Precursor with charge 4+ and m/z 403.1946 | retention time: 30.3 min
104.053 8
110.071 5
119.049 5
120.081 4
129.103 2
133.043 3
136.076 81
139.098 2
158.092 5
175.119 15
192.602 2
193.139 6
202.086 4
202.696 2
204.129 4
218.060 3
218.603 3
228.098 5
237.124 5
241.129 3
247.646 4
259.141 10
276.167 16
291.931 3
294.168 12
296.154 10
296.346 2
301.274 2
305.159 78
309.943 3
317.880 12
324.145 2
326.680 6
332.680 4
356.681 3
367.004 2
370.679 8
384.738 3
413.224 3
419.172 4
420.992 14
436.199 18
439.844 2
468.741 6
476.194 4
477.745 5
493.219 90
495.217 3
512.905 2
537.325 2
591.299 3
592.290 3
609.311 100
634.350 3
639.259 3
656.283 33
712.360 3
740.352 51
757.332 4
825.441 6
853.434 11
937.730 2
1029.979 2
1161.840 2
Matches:
1. RHLSDMLTYGC[+57.0215]TR, high
Mass error: -0.5 ppm; Matched intensity: 83%; Bonds covered: 11 of 12; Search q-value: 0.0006; Organism: Homo sapiens; Observed mass: 1608.749 Da
Peak assignments:
104.053 8 immonium M
110.071 5 immonium H
119.049 5 unassigned
120.081 4 unassigned
129.103 2 unassigned
133.043 3 immonium C(cam)
136.076 81 immonium Y
139.098 2 unassigned
158.092 5 y1-NH3
175.119 15 y1
192.602 2 unassigned
193.139 6 unassigned
202.086 4 unassigned
202.696 2 unassigned
204.129 4 b3 2+
218.060 3 internal GC[+57.0215]
218.603 3 y3 2+
228.098 5 unassigned
237.124 5 unassigned
241.129 3 unassigned
247.646 4 b4 2+
259.141 10 y2-NH3
276.167 16 y2
291.931 3 unassigned
294.168 12 b2
296.154 10 b5-H2O 2+
296.346 2 unassigned
301.274 2 unassigned
305.159 78 b5 2+
309.943 3 unassigned
317.880 12 unassigned
324.145 2 unassigned
326.680 6 unassigned
332.680 4 unassigned
356.681 3 unassigned
367.004 2 unassigned
370.679 8 b6 2+
384.738 3 unassigned
413.224 3 unassigned
419.172 4 y3-NH3
420.992 14 unassigned
436.199 18 y3
439.844 2 unassigned
468.741 6 b8-H2O 2+
476.194 4 y4-NH3
477.745 5 b8 2+
493.219 90 y4
495.217 3 unassigned
512.905 2 unassigned
537.325 2 unassigned
591.299 3 b5-H2O
592.290 3 b5-NH3
609.311 100 b5
634.350 3 unassigned
639.259 3 y5-NH3
656.283 33 y5
712.360 3 a6
740.352 51 b6
757.332 4 y6
825.441 6 a7
853.434 11 b7
937.730 2 unassigned
1029.979 2 unassigned
1161.840 2 unassigned

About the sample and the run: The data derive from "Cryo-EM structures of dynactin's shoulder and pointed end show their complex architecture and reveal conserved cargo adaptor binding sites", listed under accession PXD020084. Sample species: Homo sapiens. Proteolysis was carried out with trypsin. The peptides were measured on Orbitrap Fusion Lumos.